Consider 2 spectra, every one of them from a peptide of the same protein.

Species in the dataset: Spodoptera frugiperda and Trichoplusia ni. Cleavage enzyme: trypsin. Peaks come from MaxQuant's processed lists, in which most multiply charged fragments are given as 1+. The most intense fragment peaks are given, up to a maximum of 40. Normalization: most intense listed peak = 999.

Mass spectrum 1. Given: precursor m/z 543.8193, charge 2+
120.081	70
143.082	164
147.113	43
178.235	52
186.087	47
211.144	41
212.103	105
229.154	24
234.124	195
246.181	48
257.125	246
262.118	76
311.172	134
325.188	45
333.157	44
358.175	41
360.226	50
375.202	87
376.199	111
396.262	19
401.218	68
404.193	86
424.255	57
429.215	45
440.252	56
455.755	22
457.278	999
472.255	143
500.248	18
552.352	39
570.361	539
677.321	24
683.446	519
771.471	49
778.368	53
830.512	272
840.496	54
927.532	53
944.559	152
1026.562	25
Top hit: AANFLLPNVK
Estimated probability: 0.99
Also possible: none found
Peak assignments: 120.081 -> Imm-F | 143.082 -> b2 | 147.113 -> y1 | 186.087 -> int. AN | 211.144 -> int. LP | 212.103 -> int. PN | 229.154 -> y2-NH3 | 234.124 -> int. NF-CO | 246.181 -> y2 | 257.125 -> b3 | 262.118 -> int. NF | 311.172 -> int. PNV | 325.188 -> int. LPN | 333.157 -> int. ANF | 360.226 -> y3 | 375.202 -> int. NFL | 376.199 -> a4 | 404.193 -> b4 | 424.255 -> int. LPNV | 440.252 -> y4-NH3 | 457.278 -> y4 | 500.248 -> b5-NH3 | 570.361 -> y5 | 683.446 -> y6 | 830.512 -> y7 | 927.532 -> y8-NH3 | 944.559 -> y8

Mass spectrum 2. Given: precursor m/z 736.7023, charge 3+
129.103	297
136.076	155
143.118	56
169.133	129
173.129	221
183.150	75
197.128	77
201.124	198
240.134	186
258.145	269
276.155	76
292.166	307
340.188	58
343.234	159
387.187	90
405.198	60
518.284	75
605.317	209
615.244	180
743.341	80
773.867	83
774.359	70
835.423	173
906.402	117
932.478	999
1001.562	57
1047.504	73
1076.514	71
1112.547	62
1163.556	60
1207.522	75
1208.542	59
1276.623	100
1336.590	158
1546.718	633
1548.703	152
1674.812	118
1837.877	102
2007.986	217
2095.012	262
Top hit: LSGIYKPIEC(+57.02)DPVMSIEEK
Estimated probability: 0.99
Also possible: none found
Peak assignments: 129.103 -> y1-H2O | 136.076 -> Imm-Y | 169.133 -> int. PV-CO | 173.129 -> a2 | 197.128 -> int. PV | 201.124 -> b2 | 240.134 -> b3-H2O | 258.145 -> b3 | 276.155 -> y2 | 292.166 -> int. YK | 340.188 -> int. PIE | 387.187 -> y3-H2O | 405.198 -> y3 | 518.284 -> y4 | 605.317 -> y5 | 615.244 -> int. PIEC(+57.02)D | 773.867 -> y13^2 | 835.423 -> y7 | 932.478 -> y8 | 1001.562 -> b9 | 1047.504 -> y9 | 1207.522 -> y10 | 1276.623 -> b11 | 1336.590 -> y11 | 1546.718 -> y13 | 1674.812 -> y14 | 1837.877 -> y15 | 2007.986 -> y17 | 2095.012 -> y18

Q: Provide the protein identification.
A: 5'-nucleotidase (LOC113508579, A0A7E5X2R7, Trichoplusia ni).

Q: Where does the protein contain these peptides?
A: LSGIYKPIECDPVMSIEEK (86-104), AANFLLPNVK (175-184).

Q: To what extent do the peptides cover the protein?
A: A total of 29 of 295 residues (10%).